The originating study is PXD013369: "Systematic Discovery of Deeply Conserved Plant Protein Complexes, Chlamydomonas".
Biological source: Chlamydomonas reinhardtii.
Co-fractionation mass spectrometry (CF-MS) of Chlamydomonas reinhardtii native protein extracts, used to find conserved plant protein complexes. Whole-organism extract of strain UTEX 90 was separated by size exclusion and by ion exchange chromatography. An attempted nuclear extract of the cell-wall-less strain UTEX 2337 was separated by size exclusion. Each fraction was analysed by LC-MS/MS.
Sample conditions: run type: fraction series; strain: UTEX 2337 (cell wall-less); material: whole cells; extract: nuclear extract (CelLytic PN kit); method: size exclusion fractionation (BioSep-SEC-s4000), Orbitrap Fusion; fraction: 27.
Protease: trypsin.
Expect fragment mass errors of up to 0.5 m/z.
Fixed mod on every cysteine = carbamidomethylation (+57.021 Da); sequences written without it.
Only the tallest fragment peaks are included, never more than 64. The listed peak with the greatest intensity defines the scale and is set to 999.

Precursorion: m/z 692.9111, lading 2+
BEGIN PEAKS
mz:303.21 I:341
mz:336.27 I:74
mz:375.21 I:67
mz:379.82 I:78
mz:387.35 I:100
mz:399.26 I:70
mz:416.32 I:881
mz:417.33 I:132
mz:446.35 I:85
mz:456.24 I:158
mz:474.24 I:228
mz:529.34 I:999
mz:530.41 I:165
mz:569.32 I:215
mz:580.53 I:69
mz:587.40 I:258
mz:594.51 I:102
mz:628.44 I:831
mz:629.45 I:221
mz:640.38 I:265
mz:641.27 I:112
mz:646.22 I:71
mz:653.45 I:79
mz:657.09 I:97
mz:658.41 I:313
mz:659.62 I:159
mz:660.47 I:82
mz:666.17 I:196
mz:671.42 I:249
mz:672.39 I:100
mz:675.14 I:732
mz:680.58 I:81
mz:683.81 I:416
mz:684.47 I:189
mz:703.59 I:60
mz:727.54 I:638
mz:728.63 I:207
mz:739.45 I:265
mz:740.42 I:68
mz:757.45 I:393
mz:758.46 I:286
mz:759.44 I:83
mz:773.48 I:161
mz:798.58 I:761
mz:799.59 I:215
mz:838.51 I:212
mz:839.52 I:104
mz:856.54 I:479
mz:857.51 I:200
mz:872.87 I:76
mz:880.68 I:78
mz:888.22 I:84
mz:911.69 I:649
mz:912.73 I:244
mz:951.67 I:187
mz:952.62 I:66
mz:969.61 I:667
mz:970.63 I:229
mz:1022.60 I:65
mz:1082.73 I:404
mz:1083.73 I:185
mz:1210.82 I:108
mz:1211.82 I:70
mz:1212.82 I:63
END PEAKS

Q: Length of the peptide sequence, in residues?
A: It contains 13 residues.

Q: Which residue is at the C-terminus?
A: It is arginine (R).

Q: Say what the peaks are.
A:
303.21  y2
375.21  b4
399.26  y3-NH3
416.32  y3
417.33  y3 13C
446.35  a5
456.24  b5-H2O
474.24  b5
529.34  y4
530.41  y4 13C
569.32  b6-H2O
587.40  b6
628.44  y5
629.45  y5 13C
640.38  b7-H2O
641.27  b7-H2O 13C
658.41  b7
683.81  parent-H2O^2
727.54  y6
728.63  y6 13C
739.45  b8-H2O
740.42  b8-H2O 13C
757.45  b8
798.58  y7
799.59  y7 13C
838.51  b9-H2O
839.52  b9-H2O 13C
856.54  b9
857.51  b9 13C
911.69  y8
912.73  y8 13C
951.67  b10-H2O
969.61  b10
970.63  b10 13C
1082.73  b11
1083.73  b11 13C
1210.82  b12
1211.82  b12 13C

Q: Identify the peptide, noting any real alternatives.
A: TASDVLAVVLLQR (confidence 0.99)

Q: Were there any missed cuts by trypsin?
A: Zero.

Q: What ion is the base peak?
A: m/z 529.34: y4, the last 4 residues (LLQR), charge 1+.

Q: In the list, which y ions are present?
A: y2, y3, y4, y5, y6, y7 and y8.

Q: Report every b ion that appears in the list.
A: b4, b5, b6, b7, b8, b9, b10, b11 and b12.